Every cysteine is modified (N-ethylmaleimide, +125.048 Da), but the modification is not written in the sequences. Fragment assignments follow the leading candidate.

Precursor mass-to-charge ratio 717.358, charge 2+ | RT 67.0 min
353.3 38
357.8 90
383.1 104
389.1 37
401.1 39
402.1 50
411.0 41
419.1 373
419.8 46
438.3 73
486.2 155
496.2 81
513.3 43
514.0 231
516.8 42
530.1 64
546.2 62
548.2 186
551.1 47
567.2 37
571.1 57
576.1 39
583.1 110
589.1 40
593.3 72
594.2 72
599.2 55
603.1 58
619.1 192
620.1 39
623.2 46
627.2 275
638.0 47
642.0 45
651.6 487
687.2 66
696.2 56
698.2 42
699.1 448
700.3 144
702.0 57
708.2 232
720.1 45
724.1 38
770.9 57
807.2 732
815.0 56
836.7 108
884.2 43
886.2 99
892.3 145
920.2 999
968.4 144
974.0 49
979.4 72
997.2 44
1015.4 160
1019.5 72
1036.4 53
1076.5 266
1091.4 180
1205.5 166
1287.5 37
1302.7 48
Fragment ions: 419.1 -> y3, 548.2 -> y4, 619.1 -> y5, 720.1 -> y6, 807.2 -> y7, 920.2 -> y8, 1019.5 -> y9, 1076.5 -> y10, 1205.5 -> y11, 1302.7 -> y12, 651.6 -> y12 2+, 357.8 -> b3, 514.0 -> b5, 627.2 -> b6, 886.2 -> b9, 1015.4 -> b10, 401.1 -> y3-H2O, 402.1 -> y3-NH3, 496.2 -> b5-H2O, 696.2 -> b7-H2O, 997.2 -> b10-H2O, 486.2 -> a5, 599.2 -> a6, 708.2 -> prec-H2O 2+, 620.1 -> y5 isotope
Best match: MPEGVLSTAEPFR
Probability: 0.99
Modified residues: none | Elemental formula: C63H100N16O20S | Monoisotopic mass: 1432.7021 Da | Bond coverage: 10 of 12 | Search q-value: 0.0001 | Precursor neutral mass: 1432.701 Da | Residues the ladder does not order: P11-R13

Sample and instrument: Enzyme: trypsin. Recorded with CID fragmentation (instrument: Orbitrap Fusion Lumos). The fragment scans are low resolution (about ±0.5 m/z).